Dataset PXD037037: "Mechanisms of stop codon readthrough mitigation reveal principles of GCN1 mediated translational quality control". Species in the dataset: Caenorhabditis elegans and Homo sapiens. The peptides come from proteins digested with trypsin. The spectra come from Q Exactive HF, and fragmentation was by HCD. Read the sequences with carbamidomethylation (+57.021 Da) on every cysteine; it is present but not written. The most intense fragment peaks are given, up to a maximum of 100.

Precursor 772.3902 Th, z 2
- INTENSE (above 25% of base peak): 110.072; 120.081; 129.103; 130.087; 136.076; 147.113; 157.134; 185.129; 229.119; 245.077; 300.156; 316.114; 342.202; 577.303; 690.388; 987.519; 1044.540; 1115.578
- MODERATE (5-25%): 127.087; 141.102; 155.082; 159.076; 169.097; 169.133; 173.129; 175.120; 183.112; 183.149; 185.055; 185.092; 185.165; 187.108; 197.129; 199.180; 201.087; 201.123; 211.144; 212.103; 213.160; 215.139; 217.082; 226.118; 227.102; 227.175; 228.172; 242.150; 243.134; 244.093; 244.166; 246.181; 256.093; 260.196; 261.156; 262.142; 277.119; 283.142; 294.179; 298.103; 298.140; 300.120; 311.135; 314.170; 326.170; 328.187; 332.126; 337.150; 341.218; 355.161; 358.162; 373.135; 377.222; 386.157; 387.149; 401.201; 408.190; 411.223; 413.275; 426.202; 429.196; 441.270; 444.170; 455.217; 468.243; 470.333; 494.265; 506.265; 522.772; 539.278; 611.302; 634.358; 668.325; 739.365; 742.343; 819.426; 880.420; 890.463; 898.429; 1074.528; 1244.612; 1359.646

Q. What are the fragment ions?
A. y1 (147.113) | y2 (246.181) | y3 (377.222) | y4 (506.265) | y5 (577.303) | y6 (690.388) | y7 (819.426) | y8 (890.463) | y9 (987.519) | y9++ (494.265) | y10 (1044.540) | y10++ (522.772) | y11 (1115.578) | y12 (1244.612) | y13 (1359.646) | b2 (185.129) | b3 (300.156) | b4 (429.196) | y1-H2O (129.103) | y1-NH3 (130.087) | y2-H2O (228.172) | a2 (157.134) | a4 (401.201) | internal AGP (226.118) | internal DEA-H2O (298.103) | internal PAE (298.140) | internal AEI (314.170) | internal DEA (316.114) | internal AEM (332.126) | internal EAGP (355.161) | internal LDE (358.162) | internal DEAG (373.135) | internal PAEI (411.223) | internal PAEIAE (611.302)

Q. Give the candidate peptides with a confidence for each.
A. ALDEAGPAEIAEMVK
Probability: 99%

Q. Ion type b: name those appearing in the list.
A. b2, b3 and b4.